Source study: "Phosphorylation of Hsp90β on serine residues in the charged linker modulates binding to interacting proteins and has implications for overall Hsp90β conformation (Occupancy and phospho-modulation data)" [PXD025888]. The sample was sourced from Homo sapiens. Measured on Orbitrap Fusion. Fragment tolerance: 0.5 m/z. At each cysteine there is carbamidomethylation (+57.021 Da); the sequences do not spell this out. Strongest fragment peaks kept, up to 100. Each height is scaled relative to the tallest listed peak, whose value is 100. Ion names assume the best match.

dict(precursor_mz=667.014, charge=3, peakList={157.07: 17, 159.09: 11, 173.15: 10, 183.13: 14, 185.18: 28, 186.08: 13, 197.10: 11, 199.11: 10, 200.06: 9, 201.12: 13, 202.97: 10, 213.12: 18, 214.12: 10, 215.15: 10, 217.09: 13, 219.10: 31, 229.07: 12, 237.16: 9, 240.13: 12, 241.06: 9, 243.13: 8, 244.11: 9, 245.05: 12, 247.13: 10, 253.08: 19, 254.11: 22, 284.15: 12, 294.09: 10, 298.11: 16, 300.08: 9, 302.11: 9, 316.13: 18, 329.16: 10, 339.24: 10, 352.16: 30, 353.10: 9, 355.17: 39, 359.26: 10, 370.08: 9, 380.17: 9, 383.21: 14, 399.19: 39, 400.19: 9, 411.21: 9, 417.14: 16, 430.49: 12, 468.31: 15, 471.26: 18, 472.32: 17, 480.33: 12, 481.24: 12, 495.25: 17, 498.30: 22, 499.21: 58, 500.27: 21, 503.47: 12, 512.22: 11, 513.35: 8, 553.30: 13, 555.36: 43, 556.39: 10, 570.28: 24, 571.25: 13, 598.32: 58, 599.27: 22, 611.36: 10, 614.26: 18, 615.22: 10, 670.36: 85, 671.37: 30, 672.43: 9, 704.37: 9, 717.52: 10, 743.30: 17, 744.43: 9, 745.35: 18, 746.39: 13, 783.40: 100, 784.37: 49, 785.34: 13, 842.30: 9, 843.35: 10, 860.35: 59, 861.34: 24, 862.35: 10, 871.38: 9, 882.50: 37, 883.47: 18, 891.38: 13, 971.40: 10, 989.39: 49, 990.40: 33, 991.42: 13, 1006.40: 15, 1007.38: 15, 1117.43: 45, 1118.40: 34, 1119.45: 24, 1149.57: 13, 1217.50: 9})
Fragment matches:
219.10,a2
229.07,b2-H2O
237.16,y2-NH3
247.13,b2
254.11,y2
355.17,y3
468.31,y4
495.25,b8++
499.21,b4
500.27,b4 isotope
555.36,y5
556.39,y5 isotope
570.28,y10++ or a5
598.32,b5
599.27,b5 isotope
670.36,y6
671.37,y6 isotope
745.35,b6
783.40,y7
784.37,y7 isotope
842.30,b7-H2O
860.35,b7
861.34,b7 isotope
882.50,y8
883.47,y8 isotope
971.40,b8-H2O
989.39,b8
990.40,b8 isotope
1117.43,b9
1118.40,b9 isotope
Call: FVDHVFDEQVIDSLTVK(+8.01), 0.99
Formula: C85[13C]6H139N19[15N]2O29
Calculated monoisotopic mass: 1998.0190 Da
Source protein: Dolichyl-diphosphooligosaccharide--protein glycosyltransferase subunit 1 (RPN1, P04843)
Protein positions: 355-371
Taxon: Homo sapiens
Precursor neutral mass: 1998.020 Da
Order taken from the database: F1-V2, D3-H4, V16-K17